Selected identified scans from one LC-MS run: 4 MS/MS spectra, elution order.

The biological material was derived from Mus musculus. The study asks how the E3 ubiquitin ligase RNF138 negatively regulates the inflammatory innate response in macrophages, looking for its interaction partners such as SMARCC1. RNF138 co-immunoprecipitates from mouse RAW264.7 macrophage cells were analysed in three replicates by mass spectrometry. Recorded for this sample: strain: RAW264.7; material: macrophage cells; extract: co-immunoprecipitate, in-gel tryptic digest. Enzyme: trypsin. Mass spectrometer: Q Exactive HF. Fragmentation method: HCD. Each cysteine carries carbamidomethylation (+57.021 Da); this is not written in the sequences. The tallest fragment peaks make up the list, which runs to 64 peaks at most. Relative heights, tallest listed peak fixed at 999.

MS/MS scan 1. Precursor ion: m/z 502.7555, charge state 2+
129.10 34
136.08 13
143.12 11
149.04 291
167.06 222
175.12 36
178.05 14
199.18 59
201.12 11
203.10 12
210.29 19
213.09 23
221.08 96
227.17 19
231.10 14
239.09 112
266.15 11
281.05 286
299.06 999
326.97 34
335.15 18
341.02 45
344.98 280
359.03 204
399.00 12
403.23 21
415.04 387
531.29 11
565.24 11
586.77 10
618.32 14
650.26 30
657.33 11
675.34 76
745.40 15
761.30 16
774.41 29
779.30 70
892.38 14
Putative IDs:
#1 ETVGSQLDR, probability 90%
Matched peaks:
* 175.12 = y1
* 403.23 = y3
* 531.29 = y4
* 266.15 = y4++
* 618.32 = y5
* 675.34 = y6
* 774.41 = y7
* 231.10 = b2
* 657.33 = y6-H2O
* 213.09 = b2-H2O
* 203.10 = a2

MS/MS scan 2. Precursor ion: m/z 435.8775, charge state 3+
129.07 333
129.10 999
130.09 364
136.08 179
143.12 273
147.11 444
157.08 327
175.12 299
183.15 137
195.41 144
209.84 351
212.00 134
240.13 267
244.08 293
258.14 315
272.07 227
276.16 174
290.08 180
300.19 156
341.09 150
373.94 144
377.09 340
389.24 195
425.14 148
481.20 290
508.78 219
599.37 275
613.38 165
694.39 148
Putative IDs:
#1 ECCEKPLLEK, probability 90%
Matched peaks:
* 147.11 = y1
* 276.16 = y2
* 389.24 = y3
* 599.37 = y5
* 300.19 = y5++
* 508.78 = y8++
* 290.08 = b2
* 129.10 = y1-H2O
* 130.09 = y1-NH3
* 258.14 = y2-H2O
* 272.07 = b2-H2O

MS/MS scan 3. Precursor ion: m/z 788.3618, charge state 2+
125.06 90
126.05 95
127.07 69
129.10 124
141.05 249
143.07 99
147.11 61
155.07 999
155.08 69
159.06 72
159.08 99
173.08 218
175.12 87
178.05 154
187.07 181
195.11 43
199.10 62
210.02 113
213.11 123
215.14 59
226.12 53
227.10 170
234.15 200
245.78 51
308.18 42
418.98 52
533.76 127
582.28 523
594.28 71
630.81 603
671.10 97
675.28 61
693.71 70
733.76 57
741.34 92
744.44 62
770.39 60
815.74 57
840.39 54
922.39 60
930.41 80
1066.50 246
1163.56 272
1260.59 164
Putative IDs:
#1 GEEPPPEVFSTGDSK, probability 99%
Matched peaks:
* 147.11 = y1
* 234.15 = y2
* 594.28 = y6
* 741.34 = y7
* 1066.50 = y10
* 533.76 = y10++
* 1163.56 = y11
* 582.28 = y11++
* 630.81 = y12++
* 187.07 = b2
* 129.10 = y1-H2O
* 159.08 = a2
* 195.11 = PP internal
* 227.10 = EP internal

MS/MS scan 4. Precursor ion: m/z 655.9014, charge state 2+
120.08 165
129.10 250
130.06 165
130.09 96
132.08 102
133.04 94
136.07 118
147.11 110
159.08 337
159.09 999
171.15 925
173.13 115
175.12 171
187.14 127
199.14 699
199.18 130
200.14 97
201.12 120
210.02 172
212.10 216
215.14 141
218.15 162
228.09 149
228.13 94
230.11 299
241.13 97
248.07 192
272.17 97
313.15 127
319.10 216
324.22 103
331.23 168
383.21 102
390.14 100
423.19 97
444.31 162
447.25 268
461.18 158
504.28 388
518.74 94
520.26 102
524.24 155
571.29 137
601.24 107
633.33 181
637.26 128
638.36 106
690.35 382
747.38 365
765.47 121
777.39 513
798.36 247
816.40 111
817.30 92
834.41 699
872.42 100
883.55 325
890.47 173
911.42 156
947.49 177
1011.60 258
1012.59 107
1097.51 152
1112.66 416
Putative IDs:
#1 VVTGATQPLLLAK, probability 90%
Matched peaks:
* 147.11 = y1
* 218.15 = y2
* 331.23 = y3
* 444.31 = y4
* 883.55 = y8
* 1011.60 = y10
* 1112.66 = y11
* 199.14 = b2
* 129.10 = y1-H2O
* 130.09 = y1-NH3
* 200.14 = y2-H2O
* 201.12 = y2-NH3
* 765.47 = y7-NH3
* 171.15 = a2
* 212.10 = TGA-H2O internal
* 230.11 = TGA internal
* 324.22 = PLL internal